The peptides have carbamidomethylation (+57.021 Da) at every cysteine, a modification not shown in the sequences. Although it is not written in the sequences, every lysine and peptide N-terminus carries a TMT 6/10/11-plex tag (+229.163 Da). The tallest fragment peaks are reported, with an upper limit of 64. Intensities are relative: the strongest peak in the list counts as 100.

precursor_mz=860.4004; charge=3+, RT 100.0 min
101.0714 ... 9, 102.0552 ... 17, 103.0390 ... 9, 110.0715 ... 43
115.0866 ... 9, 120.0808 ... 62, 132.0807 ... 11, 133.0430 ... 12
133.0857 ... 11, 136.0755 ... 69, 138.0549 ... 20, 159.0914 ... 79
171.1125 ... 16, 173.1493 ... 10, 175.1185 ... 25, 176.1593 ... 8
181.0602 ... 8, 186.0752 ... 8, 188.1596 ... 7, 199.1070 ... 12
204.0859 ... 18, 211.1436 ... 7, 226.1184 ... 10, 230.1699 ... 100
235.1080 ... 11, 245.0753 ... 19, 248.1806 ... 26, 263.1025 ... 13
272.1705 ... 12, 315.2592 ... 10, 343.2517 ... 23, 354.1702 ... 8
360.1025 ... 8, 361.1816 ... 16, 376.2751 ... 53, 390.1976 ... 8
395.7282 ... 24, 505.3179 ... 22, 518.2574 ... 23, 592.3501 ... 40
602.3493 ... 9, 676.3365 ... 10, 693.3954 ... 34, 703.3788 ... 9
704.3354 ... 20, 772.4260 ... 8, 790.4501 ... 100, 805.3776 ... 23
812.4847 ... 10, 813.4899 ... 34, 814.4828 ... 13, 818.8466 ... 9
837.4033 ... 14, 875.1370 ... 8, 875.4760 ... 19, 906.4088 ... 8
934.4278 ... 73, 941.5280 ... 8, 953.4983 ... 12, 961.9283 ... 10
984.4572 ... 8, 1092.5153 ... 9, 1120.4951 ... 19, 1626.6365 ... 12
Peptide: CQWTEWFDEDYPTSEK (firm)
Molecular formula: C111[13C]8H165N23[15N]2O37S
Theoretical neutral mass: 2578.1728 Da
Precursor error: +2.5 ppm
Matched intensity: 66%
Organism: Equus caballus
Precursor neutral mass: 2578.179 Da
Residues the ladder does not order: F7-D10
Fragment annotation:
790.4501  y5+
230.1699  whole tag
159.0914  immonium W
934.4278  b5+
136.0755  immonium Y
120.0808  immonium F
376.2751  y1+
592.3501  y3+
693.3954  y4+
395.7282  y5++
805.3776  b4+
518.2574  b2+
505.3179  y2+
704.3354  b3+
1120.4951  b6+
245.0753  internal DE
102.0552  immonium E
171.1125  internal PT-CO
263.1025  internal FD
133.0430  immonium C(cam)
953.4983  y6+
199.1070  internal PT
235.1080  internal FD-CO
676.3365  a3+
101.0714  immonium Q
1092.5153  a6+
360.1025  internal DED
390.1976  b1+
772.4260  y5-H2O+

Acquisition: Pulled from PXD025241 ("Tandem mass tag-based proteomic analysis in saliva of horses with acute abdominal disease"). Taxon: Equus caballus. Experimental condition: material: saliva; mixed conditions: acute abdominal disease and healthy horses with pooled internal standard. Protease: trypsin. The data come from Q Exactive Plus.